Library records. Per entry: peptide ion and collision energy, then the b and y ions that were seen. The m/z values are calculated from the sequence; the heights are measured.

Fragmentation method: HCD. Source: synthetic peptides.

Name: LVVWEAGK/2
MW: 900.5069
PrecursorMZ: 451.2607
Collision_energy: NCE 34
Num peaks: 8
147.113 71 y1
204.134 26 y2
213.160 100 b2
275.171 75 y3
404.214 36 y4
590.293 60 y5
689.362 75 y6
788.430 18 y7

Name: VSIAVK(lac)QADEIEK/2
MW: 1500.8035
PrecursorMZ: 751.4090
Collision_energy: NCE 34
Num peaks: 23
147.113 11 y1
187.108 20 b2
276.155 15 y2
300.192 34 b3
371.229 54 b4
389.239 8 y3
470.297 6 b5
516.764 13 y8 2+
518.282 17 y4
566.298 5 y9 2+
601.817 3 y10 2+
633.309 20 y5
658.359 1 y11 2+
670.413 1 b6
704.346 37 y6
832.405 45 y7
984.536 1 b9
1032.521 100 y8
1113.579 2 b10
1131.589 60 y9
1202.626 66 y10
1315.710 8 y11
1402.742 6 y12

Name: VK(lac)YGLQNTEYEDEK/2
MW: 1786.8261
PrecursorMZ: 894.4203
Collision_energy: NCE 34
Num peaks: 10
147.113 89 y1
276.155 43 y2
300.192 100 b2
520.277 29 b4
683.288 22 y5
913.379 22 y7
1027.422 38 y8
1325.586 43 y11
1397.658 65 b11
1488.649 60 y12

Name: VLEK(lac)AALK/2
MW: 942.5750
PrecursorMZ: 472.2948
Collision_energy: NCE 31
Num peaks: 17
147.113 36 y1
213.160 31 b2
260.197 24 y2
271.663 1 b4 2+
301.697 1 y5 2+
331.234 8 y3
342.202 1 b3
366.219 2 y6 2+
402.271 15 y4
422.761 16 y7 2+
542.318 1 b4
602.387 24 y5
613.356 1 b5
684.393 1 b6
731.430 100 y6
797.477 1 b7
844.514 36 y7

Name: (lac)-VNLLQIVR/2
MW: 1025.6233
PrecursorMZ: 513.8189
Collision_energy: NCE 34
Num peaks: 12
172.097 39 b1
175.119 28 y1
274.187 10 y2
286.140 70 b2
371.253 1 y6 2+
387.271 18 y3
399.224 20 b3
512.308 2 b4
515.330 64 y4
628.414 100 y5
741.498 29 y6
855.541 31 y7